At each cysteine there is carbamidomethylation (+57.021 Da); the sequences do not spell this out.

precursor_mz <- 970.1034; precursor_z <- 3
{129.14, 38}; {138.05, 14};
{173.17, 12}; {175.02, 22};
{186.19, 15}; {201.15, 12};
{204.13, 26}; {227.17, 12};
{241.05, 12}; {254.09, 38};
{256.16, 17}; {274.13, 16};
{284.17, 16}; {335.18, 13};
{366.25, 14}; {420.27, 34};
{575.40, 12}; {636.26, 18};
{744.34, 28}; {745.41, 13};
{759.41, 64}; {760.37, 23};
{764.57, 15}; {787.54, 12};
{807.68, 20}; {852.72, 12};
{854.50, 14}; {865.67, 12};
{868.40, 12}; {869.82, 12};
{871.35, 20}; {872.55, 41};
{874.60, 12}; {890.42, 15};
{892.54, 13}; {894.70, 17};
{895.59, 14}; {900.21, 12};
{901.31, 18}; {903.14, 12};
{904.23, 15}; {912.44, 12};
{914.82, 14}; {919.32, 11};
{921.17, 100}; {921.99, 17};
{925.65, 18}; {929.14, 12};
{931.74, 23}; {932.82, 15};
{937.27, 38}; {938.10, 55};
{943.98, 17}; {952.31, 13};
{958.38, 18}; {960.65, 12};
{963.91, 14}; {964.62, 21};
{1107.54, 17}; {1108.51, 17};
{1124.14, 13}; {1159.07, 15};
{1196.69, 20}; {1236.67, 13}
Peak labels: 335.18: y3+, 636.26: y5+, 1107.54: y9+, 1236.67: y10+, 254.09: b2+, 744.34: b6+, 901.31: b16++, 420.27: b4-H3PO4+, 129.14: a1+ or y1-H2O+, 937.27: p-H3PO4+++, 745.41: b6+ 13C
Best candidate: RPPS(ph)PEPSTKVSEEAESQQQWDTSK (0.90)
Molecular formula: C119H187N34O49P
Error: -1.4 ppm
Share of listed intensity explained: 21%
Bond coverage: 6 of 24
Protein: Spectrin beta chain, non-erythrocytic 1 (SPTBN1, Q01082)
Residues: 2099-2123
Protein's organism: Homo sapiens

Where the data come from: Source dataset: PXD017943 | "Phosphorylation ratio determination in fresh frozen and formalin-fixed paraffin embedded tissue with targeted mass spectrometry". The sample was obtained from Homo sapiens. Conditions of this sample: material: fresh frozen brain tissue; clinical group: normal brain. Tandem mass spectra were obtained on Orbitrap Fusion Lumos. MS2 resolution: low (0.5 m/z tolerance).